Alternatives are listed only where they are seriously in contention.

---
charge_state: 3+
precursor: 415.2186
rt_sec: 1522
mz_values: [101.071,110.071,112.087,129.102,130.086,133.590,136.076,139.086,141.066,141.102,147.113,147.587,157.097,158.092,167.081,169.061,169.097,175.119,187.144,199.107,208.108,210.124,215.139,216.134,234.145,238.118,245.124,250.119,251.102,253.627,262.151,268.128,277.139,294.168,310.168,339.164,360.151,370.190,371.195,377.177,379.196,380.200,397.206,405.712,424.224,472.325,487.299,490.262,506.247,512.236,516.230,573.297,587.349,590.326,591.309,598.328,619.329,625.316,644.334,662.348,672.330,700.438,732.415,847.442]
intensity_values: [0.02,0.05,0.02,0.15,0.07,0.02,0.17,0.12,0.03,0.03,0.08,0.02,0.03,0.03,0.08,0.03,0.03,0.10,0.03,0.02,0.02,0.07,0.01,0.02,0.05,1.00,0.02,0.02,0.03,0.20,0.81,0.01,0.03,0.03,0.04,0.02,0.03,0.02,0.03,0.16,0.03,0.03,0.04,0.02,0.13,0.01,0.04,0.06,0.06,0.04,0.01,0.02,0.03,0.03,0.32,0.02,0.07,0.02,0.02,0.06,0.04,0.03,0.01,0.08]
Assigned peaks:
| m/z | ion |
|---|---|
| 253.627 | b4++ |
| 136.076 | immonium Y |
| 129.102 | y1-H2O+ |
| 424.224 | b7++ |
| 147.113 | y1+ |
| 847.442 | b7+ |
| 619.329 | b5+ |
| 130.086 | y1-NH3+ |
| 506.247 | b4+ |
| 110.071 | immonium H |
| 234.145 | y2+ |
| 310.168 | b5++ |
| 512.236 | y4+ |
| 397.206 | y3+ |
| 379.196 | y3-H2O+ |
| 277.139 | b2-NH3+ |
| 294.168 | b2+ |
| 147.587 | b2++ |
| 112.087 | immonium R-NH3 |
| 216.134 | y2-H2O+ |
| 199.107 | y3++ |
| 625.316 | y5+ |
| 732.415 | b6+ |
Top hit: HRPDLIDYSK (prob. 0.99)
Chemical formula: C55H86N16O17
Calculated mass: 1242.6357 Da
Mass error: -1.4 ppm
Matched intensity: 29%
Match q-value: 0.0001
Measured neutral mass: 1242.634 Da
Order not fixed by the main ion series: H1-R2, P3-D4

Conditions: This one is from Mus musculus. Experimental condition: material: brain lysate; extract: RNA pulldown eluate (biotin elution). The proteins underwent trypsin digestion. Data were collected on Q Exactive HF.